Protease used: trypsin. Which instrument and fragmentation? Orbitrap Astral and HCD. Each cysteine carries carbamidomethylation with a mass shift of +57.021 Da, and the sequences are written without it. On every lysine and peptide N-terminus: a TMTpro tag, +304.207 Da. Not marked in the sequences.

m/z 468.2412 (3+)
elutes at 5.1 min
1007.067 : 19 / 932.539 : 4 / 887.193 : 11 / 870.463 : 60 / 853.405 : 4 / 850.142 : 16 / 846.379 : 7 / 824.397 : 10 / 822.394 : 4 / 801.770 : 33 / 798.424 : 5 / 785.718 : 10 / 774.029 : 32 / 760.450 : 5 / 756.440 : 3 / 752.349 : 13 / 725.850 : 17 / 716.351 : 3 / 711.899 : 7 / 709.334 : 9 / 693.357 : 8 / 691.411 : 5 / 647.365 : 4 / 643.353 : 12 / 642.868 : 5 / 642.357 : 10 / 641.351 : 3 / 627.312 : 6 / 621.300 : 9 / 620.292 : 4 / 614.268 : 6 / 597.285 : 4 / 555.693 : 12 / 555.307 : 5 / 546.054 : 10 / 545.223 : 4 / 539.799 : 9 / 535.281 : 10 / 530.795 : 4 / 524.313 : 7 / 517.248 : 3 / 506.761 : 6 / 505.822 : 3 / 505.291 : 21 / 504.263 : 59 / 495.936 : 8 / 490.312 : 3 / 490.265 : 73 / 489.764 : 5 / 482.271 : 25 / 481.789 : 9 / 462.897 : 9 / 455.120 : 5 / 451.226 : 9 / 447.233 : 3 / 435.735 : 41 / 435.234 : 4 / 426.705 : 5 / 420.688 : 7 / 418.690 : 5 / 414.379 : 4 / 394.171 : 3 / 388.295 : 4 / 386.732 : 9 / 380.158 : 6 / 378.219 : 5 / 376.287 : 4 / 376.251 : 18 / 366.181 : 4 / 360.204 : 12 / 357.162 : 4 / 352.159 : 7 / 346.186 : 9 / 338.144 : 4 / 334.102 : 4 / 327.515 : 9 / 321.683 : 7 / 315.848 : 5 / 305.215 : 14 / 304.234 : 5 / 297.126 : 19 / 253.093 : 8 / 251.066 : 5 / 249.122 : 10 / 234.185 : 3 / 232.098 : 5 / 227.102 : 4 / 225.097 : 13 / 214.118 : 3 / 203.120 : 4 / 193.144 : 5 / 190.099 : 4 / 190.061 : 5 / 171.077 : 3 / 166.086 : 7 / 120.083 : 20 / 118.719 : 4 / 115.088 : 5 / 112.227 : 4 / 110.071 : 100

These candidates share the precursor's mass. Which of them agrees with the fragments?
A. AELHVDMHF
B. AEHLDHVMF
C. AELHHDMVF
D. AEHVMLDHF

B, sequence AEHLDHVMF. For the b and y ions, the match counts are 4 for A, 10 for B, 5 for C and 5 for D.

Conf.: confident
Peak identities: Imm-H at 110.071, Imm-F at 120.083, y1 at 166.086, y2 at 297.126, whole tag at 305.215, b3++ at 321.683, internal DHV at 352.159, b1 at 376.251, b4++ at 378.219, b5++ at 435.735, b6++ at 504.263, b2 at 505.291, b3 at 642.357, b5 at 870.463